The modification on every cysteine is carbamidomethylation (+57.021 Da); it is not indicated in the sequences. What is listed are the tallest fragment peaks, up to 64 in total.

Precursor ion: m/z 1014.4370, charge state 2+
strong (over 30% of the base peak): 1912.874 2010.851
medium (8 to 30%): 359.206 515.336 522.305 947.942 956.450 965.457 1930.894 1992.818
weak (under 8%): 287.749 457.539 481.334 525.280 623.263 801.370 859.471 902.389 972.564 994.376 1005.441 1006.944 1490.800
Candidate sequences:
- DDGSQAHWLVDDDDNVAR 60%
- none of these 40%
Neutral mass: 2026.859 Da
Assigned peaks:
y17 1912.87
precursor-H2O^2 1005.44

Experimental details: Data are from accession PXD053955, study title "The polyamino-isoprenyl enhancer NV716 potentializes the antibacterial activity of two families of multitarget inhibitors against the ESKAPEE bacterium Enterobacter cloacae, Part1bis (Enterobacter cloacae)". Source species: Enterobacter cloacae. Sample details: strain: ATCC 23355; material: cell lysate; extract: streptavidin enrichment of click-labelled proteins. Protein cleavage by trypsin. Spectra were acquired on Q Exactive Plus. The peak lists were processed by MaxQuant, which moves fragments of known charge to their 1+ m/z.